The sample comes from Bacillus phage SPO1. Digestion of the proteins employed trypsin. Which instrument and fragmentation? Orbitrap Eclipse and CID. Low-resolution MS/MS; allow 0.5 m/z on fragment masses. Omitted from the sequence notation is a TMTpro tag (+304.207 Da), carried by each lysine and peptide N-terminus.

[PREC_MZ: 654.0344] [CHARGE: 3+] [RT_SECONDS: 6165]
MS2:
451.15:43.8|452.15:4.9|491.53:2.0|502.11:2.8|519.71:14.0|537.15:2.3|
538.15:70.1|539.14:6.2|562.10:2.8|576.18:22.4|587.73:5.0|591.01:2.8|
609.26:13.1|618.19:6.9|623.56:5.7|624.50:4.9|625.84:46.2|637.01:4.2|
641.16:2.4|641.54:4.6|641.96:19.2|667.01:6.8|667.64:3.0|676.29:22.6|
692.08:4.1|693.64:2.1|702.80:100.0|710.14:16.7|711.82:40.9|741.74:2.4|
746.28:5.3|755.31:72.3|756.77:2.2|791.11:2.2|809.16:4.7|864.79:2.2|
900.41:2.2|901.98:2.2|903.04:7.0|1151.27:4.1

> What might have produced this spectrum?
DVVTGDM(+15.99)IVTASK (confidence 0.99)

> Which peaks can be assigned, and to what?
m/z 702.80: b11-H2O++
m/z 755.31: b12++
m/z 538.15: y2
m/z 625.84: b9++
m/z 451.15: y1
m/z 711.82: b11++
m/z 676.29: b10++
m/z 576.18: b8++
m/z 710.14: y4
m/z 519.71: b7++
m/z 609.26: y3
m/z 618.19: b3
m/z 539.14: y2 iso1
m/z 452.15: y1 iso1
m/z 1151.27: b8

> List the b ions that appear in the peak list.
b3, b7, b8, b9, b10, b11 and b12.

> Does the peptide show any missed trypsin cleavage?
Missed cleavages: none.

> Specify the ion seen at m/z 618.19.
m/z 618.19 is labelled b3, which refers to the first 3 residues (DVV), charge 1+.

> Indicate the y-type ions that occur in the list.
y1, y2, y3 and y4.